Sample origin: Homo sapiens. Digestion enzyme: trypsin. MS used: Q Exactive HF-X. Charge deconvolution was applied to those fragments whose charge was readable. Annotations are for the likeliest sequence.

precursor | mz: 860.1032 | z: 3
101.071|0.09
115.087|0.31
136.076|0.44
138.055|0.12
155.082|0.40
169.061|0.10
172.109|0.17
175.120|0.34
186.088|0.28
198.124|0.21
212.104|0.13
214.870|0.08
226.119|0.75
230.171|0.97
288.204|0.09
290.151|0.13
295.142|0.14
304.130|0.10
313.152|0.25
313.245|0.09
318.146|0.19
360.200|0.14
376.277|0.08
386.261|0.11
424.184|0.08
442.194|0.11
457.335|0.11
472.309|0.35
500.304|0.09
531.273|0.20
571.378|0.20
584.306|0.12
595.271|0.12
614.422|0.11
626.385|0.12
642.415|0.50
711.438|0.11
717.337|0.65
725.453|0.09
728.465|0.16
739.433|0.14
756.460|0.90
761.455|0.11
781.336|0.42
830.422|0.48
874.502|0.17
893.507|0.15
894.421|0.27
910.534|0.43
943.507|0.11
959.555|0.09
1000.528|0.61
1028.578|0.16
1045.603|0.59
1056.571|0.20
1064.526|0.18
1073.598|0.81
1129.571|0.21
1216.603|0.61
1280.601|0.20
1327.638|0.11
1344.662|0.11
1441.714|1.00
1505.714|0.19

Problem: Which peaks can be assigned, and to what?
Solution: {"y1+": 175.120, "y2+": 288.204, "y4+": 595.271, "y6+": 781.336, "y7+": 894.421, "y9+": 1064.526, "y11+": 1280.601, "y13+": 1505.714, "b2+": 186.088, "b4+": 642.415, "b5+": 756.460, "b7+": 910.534, "b8+": 1073.598, "y4-CH4SO+": 531.273, "y6-CH4SO+": 717.337, "y7-CH4SO+": 830.422, "y8-CH4SO+": 943.507, "y9-CH4SO+": 1000.528, "y10-CH4SO+": 1129.571, "y11-CH4SO+": 1216.603, "y12-CH4SO+": 1344.662, "y13-CH4SO+": 1441.714, "b2-NH3+": 169.061, "b5-NH3+": 739.433, "b7-NH3+": 893.507, "b8-NH3+": 1056.571, "a4+": 614.422, "a5+": 728.465, "a8+": 1045.603, "int PQS-H2O": 295.142, "int PQS": 313.152, "int PGY": 318.146, "int PQSE": 442.194, "int VK[TMT6plex]N": 571.378, "int K[TMT6plex]NPG": 626.385, "imm. Q": 101.071, "imm. Y": 136.076, "intact tag": 230.171}

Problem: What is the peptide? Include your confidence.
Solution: GQVK[TMT6plex]NPGYPQSEGLLGEC[Carbamidomethyl]M[Oxidation]IR
Assignment confidence: 99%
Other candidates: none found

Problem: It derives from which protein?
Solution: Endophilin-A2 (SH3GL1, Q99961), residues 79 to 99.

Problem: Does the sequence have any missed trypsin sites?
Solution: missed=1; after K4.